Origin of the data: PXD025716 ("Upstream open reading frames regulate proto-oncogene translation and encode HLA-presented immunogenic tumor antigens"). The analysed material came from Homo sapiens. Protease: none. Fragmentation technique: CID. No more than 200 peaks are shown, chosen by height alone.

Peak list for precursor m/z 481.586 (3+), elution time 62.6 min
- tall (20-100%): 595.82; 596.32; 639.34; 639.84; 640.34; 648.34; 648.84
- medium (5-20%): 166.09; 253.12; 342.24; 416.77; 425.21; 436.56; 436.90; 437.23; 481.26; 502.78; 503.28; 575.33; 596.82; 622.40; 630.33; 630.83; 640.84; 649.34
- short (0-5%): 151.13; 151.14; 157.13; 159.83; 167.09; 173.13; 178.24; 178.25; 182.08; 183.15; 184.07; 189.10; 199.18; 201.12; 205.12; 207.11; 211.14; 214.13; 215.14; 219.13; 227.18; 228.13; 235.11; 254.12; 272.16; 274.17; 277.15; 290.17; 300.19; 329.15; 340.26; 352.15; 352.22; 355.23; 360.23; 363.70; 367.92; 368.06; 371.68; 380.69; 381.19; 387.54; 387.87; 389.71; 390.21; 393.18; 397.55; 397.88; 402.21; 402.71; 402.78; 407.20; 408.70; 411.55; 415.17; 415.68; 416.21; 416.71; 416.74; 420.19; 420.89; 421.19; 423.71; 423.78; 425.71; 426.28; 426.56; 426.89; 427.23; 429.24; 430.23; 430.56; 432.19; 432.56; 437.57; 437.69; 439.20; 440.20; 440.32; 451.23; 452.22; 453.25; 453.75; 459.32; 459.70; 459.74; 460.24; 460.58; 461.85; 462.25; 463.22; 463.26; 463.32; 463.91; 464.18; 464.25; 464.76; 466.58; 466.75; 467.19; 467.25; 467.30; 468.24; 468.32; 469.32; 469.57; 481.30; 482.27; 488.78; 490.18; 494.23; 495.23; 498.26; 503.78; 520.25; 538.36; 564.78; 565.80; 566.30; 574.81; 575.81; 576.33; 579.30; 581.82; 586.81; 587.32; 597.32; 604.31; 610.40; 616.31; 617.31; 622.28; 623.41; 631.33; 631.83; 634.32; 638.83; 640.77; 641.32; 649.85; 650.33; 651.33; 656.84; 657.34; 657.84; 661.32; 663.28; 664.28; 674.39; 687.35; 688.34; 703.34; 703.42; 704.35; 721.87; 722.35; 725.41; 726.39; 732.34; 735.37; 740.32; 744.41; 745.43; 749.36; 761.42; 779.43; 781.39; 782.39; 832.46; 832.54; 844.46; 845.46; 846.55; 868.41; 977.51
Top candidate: GRFTIKSDVWSF (prob. 90%)
Mods: none | Explained intensity: 60% | Order taken from the database: G1-R2, F3-T4, S7-D8
Explained peaks: 166.09 y1, 167.09 y1 isotope, 214.13 b2, 215.14 int. TI, 235.11 y2-18, 253.12 y2, 254.12 y2 isotope, 352.22 b6(2+), 421.19 y3-18, 430.23 int. KSDV, 439.20 y3, 440.20 y3 isotope, 453.25 b8(2+), 453.75 b8(2+) isotope, 462.25 b4, 502.78 b9(2+), 503.28 b9(2+) isotope, 503.78 b9(2+) 2nd isotope, 520.25 y4-18, 575.33 b5, 576.33 b5 isotope, 586.81 b10-18(2+), 587.32 b10-18(2+) isotope, 595.82 b10(2+), 596.32 b10(2+) isotope, 596.82 b10(2+) 2nd isotope, 597.32 b10(2+) 3rd isotope, 630.33 b11-18(2+), 630.83 b11-18(2+) isotope, 631.33 b11-18(2+) 2nd isotope, 631.83 b11-18(2+) 3rd isotope, 639.34 b11(2+), 639.84 b11(2+) isotope, 640.34 b11(2+) 2nd isotope, 640.84 b11(2+) 3rd isotope, 703.42 b6, 721.87 parent(2+), 740.32 y6, 868.41 y7
Further peaks fit a co-eluting peptide: ALKDFVASI/2 at m/z 482.28, with 219.13 y2, 290.17 y3, 674.39 b6, 745.43 b7, 779.43 y7, 832.46 b8